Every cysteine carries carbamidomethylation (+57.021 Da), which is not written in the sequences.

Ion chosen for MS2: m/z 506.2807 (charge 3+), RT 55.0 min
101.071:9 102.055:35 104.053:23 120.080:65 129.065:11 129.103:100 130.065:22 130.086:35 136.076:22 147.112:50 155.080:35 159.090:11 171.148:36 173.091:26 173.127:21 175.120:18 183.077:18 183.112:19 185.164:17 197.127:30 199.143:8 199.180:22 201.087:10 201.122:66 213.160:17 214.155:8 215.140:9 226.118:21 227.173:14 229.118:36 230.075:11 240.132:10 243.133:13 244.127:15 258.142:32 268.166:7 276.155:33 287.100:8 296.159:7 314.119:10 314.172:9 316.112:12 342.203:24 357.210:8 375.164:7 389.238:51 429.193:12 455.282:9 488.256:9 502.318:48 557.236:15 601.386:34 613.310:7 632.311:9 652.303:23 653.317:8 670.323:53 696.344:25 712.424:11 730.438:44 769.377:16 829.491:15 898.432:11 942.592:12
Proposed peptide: EAMDKLVEVLLEK
Estimated confidence: firm, 99%
Modifications: none
Chemical formula: C67H117N15O22S
Theoretical neutral mass: 1515.8218 Da
Share of listed intensity explained: 65%
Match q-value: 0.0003
Identified fragments: 102.055 is a1, 104.053 is imm. M, 129.103 is y1-H2O, 130.086 is y1-NH3, 147.112 is y1, 173.091 is a2, 183.077 is b2-H2O, 185.164 is internal-LV-CO, 199.180 is internal-LL-CO, 201.087 is b2, 201.122 is internal-VE-CO, 213.160 is internal-LV, 215.140 is internal-LE-CO, 227.173 is internal-LL, 229.118 is internal-VE, 243.133 is internal-LE, 244.127 is internal-DK, 258.142 is y2-H2O, 276.155 is y2, 314.119 is b3-H2O, 342.203 is internal-LVE, 357.210 is y6-NH3^2+, 389.238 is y3, 455.282 is internal-EVLL, 502.318 is y4, 557.236 is b5-H2O, 601.386 is y5, 670.323 is b6-H2O, 712.424 is y6-H2O, 730.438 is y6, 769.377 is b7-H2O, 829.491 is y7, 898.432 is b8-H2O, 942.592 is y8

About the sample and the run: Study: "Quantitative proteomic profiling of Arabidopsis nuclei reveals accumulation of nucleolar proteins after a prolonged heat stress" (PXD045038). The material is from Arabidopsis thaliana. The protein sample was treated with trypsin for digestion. The instrument used was Q Exactive Plus.